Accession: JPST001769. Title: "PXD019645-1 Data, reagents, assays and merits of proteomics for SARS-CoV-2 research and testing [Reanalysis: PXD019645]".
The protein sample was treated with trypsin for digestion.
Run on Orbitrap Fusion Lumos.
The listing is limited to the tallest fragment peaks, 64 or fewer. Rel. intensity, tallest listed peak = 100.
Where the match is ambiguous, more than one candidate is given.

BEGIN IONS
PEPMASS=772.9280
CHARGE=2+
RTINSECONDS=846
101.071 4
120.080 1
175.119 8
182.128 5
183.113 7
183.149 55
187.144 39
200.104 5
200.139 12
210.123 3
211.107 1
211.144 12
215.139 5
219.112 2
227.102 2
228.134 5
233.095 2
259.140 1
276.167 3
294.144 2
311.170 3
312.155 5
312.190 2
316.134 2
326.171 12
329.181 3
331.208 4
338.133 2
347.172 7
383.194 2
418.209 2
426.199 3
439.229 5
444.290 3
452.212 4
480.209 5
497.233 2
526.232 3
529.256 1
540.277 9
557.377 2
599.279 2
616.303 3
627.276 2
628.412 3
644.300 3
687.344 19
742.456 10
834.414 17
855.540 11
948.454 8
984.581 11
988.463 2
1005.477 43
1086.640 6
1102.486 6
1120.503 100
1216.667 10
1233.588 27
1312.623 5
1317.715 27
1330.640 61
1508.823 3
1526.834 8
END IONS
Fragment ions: a1 = 101.071; y1 = 175.119; a2 = 200.139; b2-H2O = 210.123; b2-NH3 = 211.107; b2 = 228.134; b3-H2O = 311.170; b3-NH3 = 312.155; b3 = 329.181; y3 = 331.208; y4 = 444.290; y5 = 557.377; y6 = 628.412; y7 = 742.456; y8 = 855.540; y9 = 984.581; y11 = 1216.667; y12 = 1317.715
Peptide matches:
* QVTMTELNAIIGVR (high, 99%)
Modified residues: none
Formula: C66H117N19O21S
Calculated mass: 1543.8392 Da
Precursor error: +1.4 ppm
Bond coverage: 10 of 13
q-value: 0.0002
Residues the ladder does not order: Q1-V2, M4-T5, G12-V13